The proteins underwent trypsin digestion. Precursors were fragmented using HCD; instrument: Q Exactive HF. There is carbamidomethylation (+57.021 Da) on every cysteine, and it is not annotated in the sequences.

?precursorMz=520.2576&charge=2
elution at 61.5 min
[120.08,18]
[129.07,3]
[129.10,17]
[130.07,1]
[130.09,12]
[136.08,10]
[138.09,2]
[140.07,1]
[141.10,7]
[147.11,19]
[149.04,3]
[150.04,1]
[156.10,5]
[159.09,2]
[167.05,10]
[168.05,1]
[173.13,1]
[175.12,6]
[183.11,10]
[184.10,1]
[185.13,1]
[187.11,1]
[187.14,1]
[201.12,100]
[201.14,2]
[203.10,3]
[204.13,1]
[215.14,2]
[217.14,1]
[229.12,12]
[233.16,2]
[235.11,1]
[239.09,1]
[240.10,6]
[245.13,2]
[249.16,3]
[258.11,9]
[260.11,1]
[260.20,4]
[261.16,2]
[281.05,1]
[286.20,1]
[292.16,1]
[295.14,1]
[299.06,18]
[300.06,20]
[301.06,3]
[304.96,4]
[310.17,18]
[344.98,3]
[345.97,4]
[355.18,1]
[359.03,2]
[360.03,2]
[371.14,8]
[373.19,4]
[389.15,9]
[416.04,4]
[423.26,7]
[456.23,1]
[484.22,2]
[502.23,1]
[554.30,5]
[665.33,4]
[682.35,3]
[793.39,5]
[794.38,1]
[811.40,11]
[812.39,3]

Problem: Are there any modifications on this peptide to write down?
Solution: No, none to report.

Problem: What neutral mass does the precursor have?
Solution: Using (m/z − 1.00728) × 2, the mass is 1038.501 Da.

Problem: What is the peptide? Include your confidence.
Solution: DLEQMLYK
How sure: 0.99

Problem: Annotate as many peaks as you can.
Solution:
ion	m/z
y(1)-H2O	129.10
y(1)-NH3	130.09
Imm-Y	136.08
y(1)	147.11
a(2)	201.12
internal ML-CO	217.14
b(2)	229.12
internal EQ-H2O	240.10
internal ML	245.13
internal EQ	258.11
internal QM	260.11
y(2)-H2O	292.16
y(2)	310.17
internal EQM-H2O	371.14
internal QML	373.19
internal EQM	389.15
y(3)	423.26
internal LEQM	502.23
y(4)	554.30
y(5)-NH3	665.33
y(5)	682.35
y(6)-H2O	793.39
y(6)-NH3	794.38
y(6)	811.40